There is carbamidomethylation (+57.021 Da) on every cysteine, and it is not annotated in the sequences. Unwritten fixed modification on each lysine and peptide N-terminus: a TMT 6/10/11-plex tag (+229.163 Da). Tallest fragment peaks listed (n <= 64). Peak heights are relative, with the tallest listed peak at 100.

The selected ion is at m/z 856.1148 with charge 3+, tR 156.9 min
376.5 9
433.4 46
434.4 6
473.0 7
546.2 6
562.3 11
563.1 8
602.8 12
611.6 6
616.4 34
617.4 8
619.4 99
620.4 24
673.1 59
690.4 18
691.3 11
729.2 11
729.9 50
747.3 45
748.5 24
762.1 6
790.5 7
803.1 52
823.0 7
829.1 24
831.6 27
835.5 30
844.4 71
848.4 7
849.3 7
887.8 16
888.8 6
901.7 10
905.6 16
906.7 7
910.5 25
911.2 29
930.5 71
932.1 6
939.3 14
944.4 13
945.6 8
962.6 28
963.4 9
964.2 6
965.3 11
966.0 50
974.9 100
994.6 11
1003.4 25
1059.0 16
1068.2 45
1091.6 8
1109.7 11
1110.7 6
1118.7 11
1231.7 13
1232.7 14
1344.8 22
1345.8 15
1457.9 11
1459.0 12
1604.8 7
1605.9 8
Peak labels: 376.5 (y1), 433.4 (y2), 562.3 (y3), 619.4 (y4), 690.4 (y5), 747.3 (y6), 848.4 (y7), 905.6 (y8), 962.6 (y9), 1109.7 (y10), 1118.7 (b7), 1231.7 (b8), 616.4 (b8^2), 1344.8 (b9), 673.1 (b9^2), 1457.9 (b10), 1604.8 (b11), 803.1 (b11^2), 910.5 (b14^2), 939.3 (b15^2), 974.9 (b16^2), 546.2 (y10-H2O^2), 901.7 (b14-H2O^2), 831.6 (b12^2 or y7-NH3), 1003.4 (b17^2 or b6), 434.4 (y2 M+1), 620.4 (y4 M+1), 748.5 (y6 M+1), 906.7 (y8 M+1), 963.4 (y9 M+1), 1110.7 (y10 M+1), 1345.8 (b9 M+1), 1459.0 (b10 M+1), 1605.9 (b11 M+1)
Putative peptide: YSTQFFDLLLM[Oxidation]GGTGAGEGK
Estimated confidence: 99%
Calculated mass: 2565.3191 Da | Organism: Paratrimastix pyriformis | Precursor neutral mass: 2565.323 Da | Order not fixed by the main ion series: Y1-D7

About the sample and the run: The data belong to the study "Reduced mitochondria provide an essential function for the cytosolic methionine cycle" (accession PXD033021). The sample derives from Paratrimastix pyriformis. Sample conditions: material: cells; tmt channels: differential centrifugation subcellular fractions (LOPIT). Enzymatic digestion was performed using trypsin. Measured on Orbitrap Fusion (CID). MS2 resolution: low (0.5 m/z tolerance).